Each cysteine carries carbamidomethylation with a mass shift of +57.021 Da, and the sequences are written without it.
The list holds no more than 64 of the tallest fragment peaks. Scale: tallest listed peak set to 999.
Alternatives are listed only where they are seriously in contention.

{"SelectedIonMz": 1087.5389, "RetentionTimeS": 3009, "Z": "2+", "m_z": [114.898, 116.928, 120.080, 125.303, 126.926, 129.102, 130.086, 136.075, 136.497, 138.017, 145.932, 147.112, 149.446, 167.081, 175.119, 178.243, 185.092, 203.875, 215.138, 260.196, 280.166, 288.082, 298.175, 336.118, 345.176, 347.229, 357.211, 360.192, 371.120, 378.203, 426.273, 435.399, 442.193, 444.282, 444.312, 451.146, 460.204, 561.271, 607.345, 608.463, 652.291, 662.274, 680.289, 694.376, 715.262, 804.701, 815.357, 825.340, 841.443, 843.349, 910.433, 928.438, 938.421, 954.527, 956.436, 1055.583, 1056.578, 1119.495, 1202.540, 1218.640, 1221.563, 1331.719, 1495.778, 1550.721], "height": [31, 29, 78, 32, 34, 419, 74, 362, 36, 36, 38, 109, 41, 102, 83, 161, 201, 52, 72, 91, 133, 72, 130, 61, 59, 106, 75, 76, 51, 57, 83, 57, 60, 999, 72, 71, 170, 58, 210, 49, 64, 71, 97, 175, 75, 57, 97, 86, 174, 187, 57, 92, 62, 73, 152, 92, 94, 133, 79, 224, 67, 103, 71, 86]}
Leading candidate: KTDDGYYIYTLFSYPSIK [99%]
Mods: none
Elemental formula: C104H148N20O31
Explained intensity: 81%
Source protein: Uncharacterized protein (CTM59_02970, A0A2M8TME0)
Protein positions: 23-40
Order taken from the database: K1-D3, G5-Y6
What each peak is:
  147.112 y(1) +K
  260.196 y(2) +I
  347.229 y(3) +S
  444.282 y(4) +P
  607.345 y(5) +Y
  694.376 y(6) +S
  841.443 y(7) +F
  954.527 y(8) +L
  1055.583 y(9) +T
  1218.640 y(10) +Y
  1331.719 y(11) +I
  345.176 b(3) +KTD
  460.204 b(4) +D
  680.289 b(6) +GY
  843.349 b(7) +Y
  956.436 b(8) +I
  1119.495 b(9) +Y
  129.102 y(1)-H2O
  130.086 y(1)-NH3
  426.273 y(4)-H2O
  442.193 b(4)-H2O
  662.274 b(6)-H2O
  825.340 b(7)-H2O
  938.421 b(8)-H2O
  1202.540 b(10)-H2O
  652.291 a(6)
  815.357 a(7)
  928.438 a(8)
  167.081 internal PS-H2O
  185.092 internal PS
  215.138 internal TL
  280.166 internal PSI-H2O
  288.082 internal DDG
  298.175 internal PSI
  336.118 internal DGY
  360.192 internal IYT-H2O
  378.203 internal IYT
  451.146 internal DDGY
  120.080 immonium F
  136.075 immonium Y
  1056.578 y(9) 13C

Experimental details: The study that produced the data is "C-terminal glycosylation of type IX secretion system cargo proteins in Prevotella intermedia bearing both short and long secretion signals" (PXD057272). The sample is from Prevotella intermedia ATCC 25611 = DSM 20706. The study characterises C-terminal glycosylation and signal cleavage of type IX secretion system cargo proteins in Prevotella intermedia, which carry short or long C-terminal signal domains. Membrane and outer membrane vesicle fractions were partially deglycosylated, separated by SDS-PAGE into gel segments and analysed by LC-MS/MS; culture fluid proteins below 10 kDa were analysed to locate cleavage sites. Sample details: strain: ATCC 25611; medium: brain-heart infusion and tryptic soy broth with hemin, vitamin K and cysteine; time: 24 h growth. Protease: trypsin. Acquisition instrument: Orbitrap Fusion Lumos.